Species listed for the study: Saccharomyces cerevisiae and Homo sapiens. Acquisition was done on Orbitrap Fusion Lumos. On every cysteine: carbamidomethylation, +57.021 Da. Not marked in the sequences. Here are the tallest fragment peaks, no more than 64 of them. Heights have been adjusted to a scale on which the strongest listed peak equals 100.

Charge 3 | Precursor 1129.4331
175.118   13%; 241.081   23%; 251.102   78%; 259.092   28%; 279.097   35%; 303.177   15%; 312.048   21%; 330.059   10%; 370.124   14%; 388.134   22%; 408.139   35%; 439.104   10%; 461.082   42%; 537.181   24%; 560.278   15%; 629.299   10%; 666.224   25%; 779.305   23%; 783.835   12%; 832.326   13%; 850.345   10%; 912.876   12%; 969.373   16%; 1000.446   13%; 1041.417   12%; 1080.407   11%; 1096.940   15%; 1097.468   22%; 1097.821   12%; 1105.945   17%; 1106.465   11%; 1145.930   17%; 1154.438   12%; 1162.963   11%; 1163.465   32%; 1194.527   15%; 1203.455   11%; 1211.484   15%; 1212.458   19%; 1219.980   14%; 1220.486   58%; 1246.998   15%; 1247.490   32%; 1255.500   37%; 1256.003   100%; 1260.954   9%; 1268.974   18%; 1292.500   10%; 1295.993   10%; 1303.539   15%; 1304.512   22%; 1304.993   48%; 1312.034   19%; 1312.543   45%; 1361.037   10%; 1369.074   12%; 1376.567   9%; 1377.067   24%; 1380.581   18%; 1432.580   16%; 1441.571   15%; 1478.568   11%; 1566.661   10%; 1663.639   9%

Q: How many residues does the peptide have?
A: Number of residues: 28.

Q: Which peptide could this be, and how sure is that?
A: DYEEELANDQEEEEGQGEGHENQS[Phospho]QEQR 99%

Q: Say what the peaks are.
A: [(175.118, "y(1)+"), (241.081, "internal EE-H2O"), (251.102, "a(2)+"), (259.092, "internal EE"), (279.097, "b(2)+"), (303.177, "y(2)+"), (370.124, "internal EEE-H2O"), (388.134, "internal EEE"), (408.139, "b(3)+"), (537.181, "b(4)+"), (560.278, "y(4)+"), (629.299, "y(5)-H3PO4+"), (666.224, "b(5)+"), (779.305, "b(6)+"), (832.326, "y(14)++"), (850.345, "b(7)+"), (969.373, "y(7)+"), (1000.446, "y(8)-H3PO4+"), (1041.417, "y(18)-H3PO4++"), (1080.407, "y(8)-H2O+"), (1145.930, "y(19)-NH3++"), (1154.438, "y(19)++"), (1162.963, "y(20)-H3PO4++"), (1194.527, "y(10)-H3PO4+"), (1219.980, "y(21)-H3PO4++"), (1255.500, "y(22)-H3PO4++"), (1256.003, "y(22)-H3PO4++ isotope"), (1268.974, "y(21)++"), (1292.500, "y(10)+"), (1312.034, "y(23)-H3PO4++"), (1312.543, "y(23)-H3PO4++ isotope"), (1361.037, "y(23)++"), (1376.567, "y(24)-H3PO4++"), (1377.067, "y(24)-H3PO4++ isotope"), (1380.581, "y(12)-H3PO4+"), (1478.568, "y(12)+"), (1663.639, "y(14)+")]